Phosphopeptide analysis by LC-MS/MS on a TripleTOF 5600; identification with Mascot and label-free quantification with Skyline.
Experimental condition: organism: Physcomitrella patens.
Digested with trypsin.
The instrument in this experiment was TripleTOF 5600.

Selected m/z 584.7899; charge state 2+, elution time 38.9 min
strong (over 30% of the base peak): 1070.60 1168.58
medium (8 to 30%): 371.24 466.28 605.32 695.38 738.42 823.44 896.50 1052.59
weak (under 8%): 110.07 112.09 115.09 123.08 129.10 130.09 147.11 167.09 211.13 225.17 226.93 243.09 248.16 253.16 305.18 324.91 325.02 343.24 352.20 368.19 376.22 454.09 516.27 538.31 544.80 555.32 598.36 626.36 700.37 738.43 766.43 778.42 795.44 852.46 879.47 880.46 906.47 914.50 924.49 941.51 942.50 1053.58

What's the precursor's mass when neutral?
Taking the proton mass 1.00728 off the m/z and then multiplying by 2 gives 1167.565 Da.

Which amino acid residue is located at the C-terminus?
That is lysine (K).

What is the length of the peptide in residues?
11 residues in total.

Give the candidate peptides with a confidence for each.
RLTPSAS[+79.9663]AGTK - 99%

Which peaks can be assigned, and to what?
| m/z | ion |
|---|---|
| 129.10 | y1-H2O |
| 130.09 | y1-NH3 |
| 147.11 | y1 |
| 248.16 | y2 |
| 253.16 | b2-NH3 |
| 305.18 | y3 |
| 343.24 | a3 |
| 371.24 | b3 |
| 376.22 | y4 |
| 516.27 | y6-H3PO4 |
| 538.31 | b5-NH3 |
| 555.32 | b5 |
| 598.36 | a6 |
| 626.36 | b6 |
| 695.38 | b7-H3PO4 |
| 700.37 | y8-H3PO4 |
| 766.43 | b8-H3PO4 |
| 823.44 | b9-H3PO4 |
| 914.50 | y10-H3PO4 |
| 924.49 | b10-H3PO4 |
| 1168.58 | prec |

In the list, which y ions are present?
y1, y2, y3 and y4.